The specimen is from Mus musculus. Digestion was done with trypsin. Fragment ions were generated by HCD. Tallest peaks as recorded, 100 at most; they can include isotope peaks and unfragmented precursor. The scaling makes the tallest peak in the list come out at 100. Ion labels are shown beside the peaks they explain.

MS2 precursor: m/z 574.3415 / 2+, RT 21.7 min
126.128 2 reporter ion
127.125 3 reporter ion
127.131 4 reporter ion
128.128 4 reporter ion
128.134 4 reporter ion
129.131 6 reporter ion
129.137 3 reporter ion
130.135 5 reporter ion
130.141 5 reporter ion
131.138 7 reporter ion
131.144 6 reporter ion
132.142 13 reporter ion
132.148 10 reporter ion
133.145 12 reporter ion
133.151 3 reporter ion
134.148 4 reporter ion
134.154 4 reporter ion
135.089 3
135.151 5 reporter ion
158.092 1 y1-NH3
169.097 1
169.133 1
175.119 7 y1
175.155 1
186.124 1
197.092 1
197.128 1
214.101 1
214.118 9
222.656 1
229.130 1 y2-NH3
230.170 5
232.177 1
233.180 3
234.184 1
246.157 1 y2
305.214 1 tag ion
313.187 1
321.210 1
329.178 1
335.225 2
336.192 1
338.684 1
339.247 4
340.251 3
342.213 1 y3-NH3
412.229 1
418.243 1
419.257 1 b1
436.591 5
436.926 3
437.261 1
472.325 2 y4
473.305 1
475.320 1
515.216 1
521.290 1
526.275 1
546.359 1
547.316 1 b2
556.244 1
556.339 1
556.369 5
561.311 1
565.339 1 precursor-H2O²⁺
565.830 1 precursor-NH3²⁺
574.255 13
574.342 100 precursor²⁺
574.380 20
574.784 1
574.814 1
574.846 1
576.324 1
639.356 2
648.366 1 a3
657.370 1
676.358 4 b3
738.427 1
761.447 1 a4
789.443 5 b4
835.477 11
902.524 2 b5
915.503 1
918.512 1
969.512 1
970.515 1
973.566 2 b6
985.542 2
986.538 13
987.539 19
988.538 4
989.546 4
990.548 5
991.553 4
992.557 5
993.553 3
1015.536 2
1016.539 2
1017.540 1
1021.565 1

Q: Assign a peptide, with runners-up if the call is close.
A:
* [+304.2071]-NQELLAR 0.99

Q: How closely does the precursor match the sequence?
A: The error is +0.2 ppm relative to the theoretical m/z of 574.3414.